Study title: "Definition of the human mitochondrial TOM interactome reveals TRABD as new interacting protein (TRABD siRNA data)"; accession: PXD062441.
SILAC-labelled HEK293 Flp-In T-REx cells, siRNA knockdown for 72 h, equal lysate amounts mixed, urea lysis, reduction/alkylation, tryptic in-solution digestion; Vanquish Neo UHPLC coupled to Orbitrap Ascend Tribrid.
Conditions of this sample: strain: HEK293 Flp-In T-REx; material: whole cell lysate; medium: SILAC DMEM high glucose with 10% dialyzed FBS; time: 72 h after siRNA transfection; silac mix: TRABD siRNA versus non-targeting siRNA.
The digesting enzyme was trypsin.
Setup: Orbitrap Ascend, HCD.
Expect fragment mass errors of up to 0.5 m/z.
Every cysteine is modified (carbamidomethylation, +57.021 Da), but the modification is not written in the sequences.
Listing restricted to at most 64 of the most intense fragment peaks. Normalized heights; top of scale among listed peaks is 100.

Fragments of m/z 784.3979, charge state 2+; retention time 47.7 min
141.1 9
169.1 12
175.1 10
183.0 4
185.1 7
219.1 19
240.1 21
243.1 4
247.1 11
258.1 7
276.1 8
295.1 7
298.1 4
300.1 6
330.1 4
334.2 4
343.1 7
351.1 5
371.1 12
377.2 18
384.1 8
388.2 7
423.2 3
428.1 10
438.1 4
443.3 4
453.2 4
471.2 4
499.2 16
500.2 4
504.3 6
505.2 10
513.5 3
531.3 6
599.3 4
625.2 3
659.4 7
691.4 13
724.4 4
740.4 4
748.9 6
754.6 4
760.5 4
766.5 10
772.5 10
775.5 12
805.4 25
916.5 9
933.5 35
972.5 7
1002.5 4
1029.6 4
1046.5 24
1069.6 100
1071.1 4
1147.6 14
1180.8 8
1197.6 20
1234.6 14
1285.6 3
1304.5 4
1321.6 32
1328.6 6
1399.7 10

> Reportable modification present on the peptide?
Yes, this peptide has a heavy SILAC label on R14.

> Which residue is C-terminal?
R = arginine.

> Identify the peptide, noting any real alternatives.
APAMQPAEIQFAQR(+10.01)
Reliability: 0.99

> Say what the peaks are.
141.1 = a2; 169.1 = b2; 185.1 = y1; 240.1 = b3; 295.1 = y2-H2O; 343.1 = a4; 371.1 = b4; 384.1 = y3; 471.2 = a5; 499.2 = b5; 500.2 = b5 M+1; 531.3 = y4; 599.3 = y10²⁺; 659.4 = y5; 691.4 = y12-H2O²⁺; 748.9 = y13²⁺; 772.5 = y6; 775.5 = prec-H2O²⁺; 972.5 = y8; 1069.6 = y9; 1197.6 = y10; 1328.6 = y11; 1399.7 = y12

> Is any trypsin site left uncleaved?
No, none.

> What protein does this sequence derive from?
Ribosomal RNA processing protein 1 homolog B (RRP1B, Q14684), residues 2 to 15.